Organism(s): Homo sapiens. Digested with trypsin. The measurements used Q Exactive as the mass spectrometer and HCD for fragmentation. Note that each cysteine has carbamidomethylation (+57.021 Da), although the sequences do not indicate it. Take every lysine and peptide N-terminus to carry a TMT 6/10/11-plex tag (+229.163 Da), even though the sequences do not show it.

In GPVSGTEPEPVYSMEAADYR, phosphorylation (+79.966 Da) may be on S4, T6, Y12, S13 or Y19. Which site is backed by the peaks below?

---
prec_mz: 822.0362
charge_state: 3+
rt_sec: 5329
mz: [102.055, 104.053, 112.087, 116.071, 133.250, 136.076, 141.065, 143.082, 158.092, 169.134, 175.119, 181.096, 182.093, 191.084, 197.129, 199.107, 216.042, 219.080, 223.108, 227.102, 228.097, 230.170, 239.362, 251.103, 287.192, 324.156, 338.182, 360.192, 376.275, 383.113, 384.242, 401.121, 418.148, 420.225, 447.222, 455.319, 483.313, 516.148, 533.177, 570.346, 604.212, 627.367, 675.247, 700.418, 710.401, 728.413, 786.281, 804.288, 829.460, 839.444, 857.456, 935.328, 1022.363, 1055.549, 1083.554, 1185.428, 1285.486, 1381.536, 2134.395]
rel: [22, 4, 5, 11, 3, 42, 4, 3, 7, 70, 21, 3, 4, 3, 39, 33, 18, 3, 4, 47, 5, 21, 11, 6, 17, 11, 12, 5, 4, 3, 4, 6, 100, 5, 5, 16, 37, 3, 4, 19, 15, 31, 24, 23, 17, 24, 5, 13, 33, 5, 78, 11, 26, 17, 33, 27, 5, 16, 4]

The modification resides on Y19; written in full, GPVSGTEPEPVYSMEAADY[+79.9663]R. y2 at 418.148, y4 at 604.212 and y5 at 675.247: consistent with Y19, not with S13. Fits Y19, not Y12: y2 at 418.148, y5 at 675.247 and y8 at 1022.363. y2 at 418.148, b7 at 857.456 and b9 at 1083.554: consistent with Y19, not with T6.

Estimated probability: 0.99
Identified fragments: y2 = 418.148, b7 = 857.456, int. PV-CO = 169.134, int. EP = 227.102, Imm-Y = 136.076, int. PV = 197.129, b3 = 483.313, int. EP-CO = 199.107, b9 = 1083.554, a7 = 829.460, b5 = 627.367, y9 = 1185.428, y8 = 1022.363, b6 = 728.413, y5 = 675.247, a6 = 700.418, Imm-E = 102.055, cleaved tag = 230.170, y1 = 175.119, b4 = 570.346, Imm-Y(ph) = 216.042, a9 = 1055.549, b6-H2O = 710.401, b1 = 287.192, a3 = 455.319, y11 = 1381.536, y4 = 604.212, y6 = 804.288, y7 = 935.328, int. PEP = 324.156, y1-NH3 = 158.092, int. YS = 251.103, y2-NH3 = 401.121, Imm-R-NH3 = 112.087, y6-H2O = 786.281, int. PVY = 360.192, b7-H2O = 839.444, int. PVYS = 447.222, Imm-M = 104.053, b2 = 384.242, int. YS-CO = 223.108, y3 = 533.177, y3-NH3 = 516.148, int. SM-CO = 191.084, int. AA = 143.082, int. SM = 219.080